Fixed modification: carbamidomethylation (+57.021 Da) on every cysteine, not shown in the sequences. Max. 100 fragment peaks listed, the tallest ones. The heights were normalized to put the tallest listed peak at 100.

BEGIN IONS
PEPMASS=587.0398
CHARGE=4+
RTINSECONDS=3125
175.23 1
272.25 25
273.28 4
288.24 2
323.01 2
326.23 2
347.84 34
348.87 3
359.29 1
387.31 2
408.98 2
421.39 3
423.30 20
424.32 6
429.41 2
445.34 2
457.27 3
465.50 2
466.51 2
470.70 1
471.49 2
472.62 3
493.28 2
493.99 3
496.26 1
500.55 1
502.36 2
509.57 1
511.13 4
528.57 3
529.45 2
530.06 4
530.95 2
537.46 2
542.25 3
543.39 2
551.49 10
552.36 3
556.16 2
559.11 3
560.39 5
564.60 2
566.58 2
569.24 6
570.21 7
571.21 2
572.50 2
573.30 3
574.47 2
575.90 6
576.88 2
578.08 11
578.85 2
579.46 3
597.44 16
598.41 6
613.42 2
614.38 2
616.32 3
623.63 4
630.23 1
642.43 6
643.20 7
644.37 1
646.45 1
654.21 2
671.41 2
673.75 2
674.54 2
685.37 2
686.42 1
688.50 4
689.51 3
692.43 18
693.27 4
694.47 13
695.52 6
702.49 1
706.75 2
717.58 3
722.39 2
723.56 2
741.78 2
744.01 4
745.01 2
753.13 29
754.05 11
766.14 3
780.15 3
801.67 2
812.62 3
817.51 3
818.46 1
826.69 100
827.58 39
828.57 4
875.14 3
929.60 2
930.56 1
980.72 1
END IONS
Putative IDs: {"LQYYHEHSVPSYFPPLDPR": "99%"}
Mods: none
Chemical formula: C111H153N27O30
Theoretical neutral mass: 2344.1277 Da
Error: +1.0 ppm
Matched intensity: 46%
Residues whose order the peaks leave open: L1-Y12, P15-D17, P18-R19
Fragment ions:
y2: 272.25
y6^2+: 347.84
b13^3+ or b4-17: 551.49
y5: 597.44
y5 M+1: 598.41
b17^3+: 692.43
y6: 694.47
y6 M+1: 695.52
b12^2+: 753.13
b13^2+: 826.69
b14^2+: 875.14

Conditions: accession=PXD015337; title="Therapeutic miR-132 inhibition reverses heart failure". Sample source (organism): Rattus norvegicus. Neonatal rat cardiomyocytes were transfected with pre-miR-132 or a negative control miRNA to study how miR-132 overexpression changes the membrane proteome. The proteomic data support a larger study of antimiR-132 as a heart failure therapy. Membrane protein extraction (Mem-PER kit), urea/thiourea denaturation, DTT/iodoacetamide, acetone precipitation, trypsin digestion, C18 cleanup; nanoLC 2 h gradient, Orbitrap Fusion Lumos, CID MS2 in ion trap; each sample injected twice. Experimental condition: material: neonatal rat cardiomyocytes, membrane protein fraction. The digest was prepared with trypsin. The mass spectrometer was Orbitrap Fusion Lumos. Fragments were measured at unit resolution, so match them within 0.5 m/z.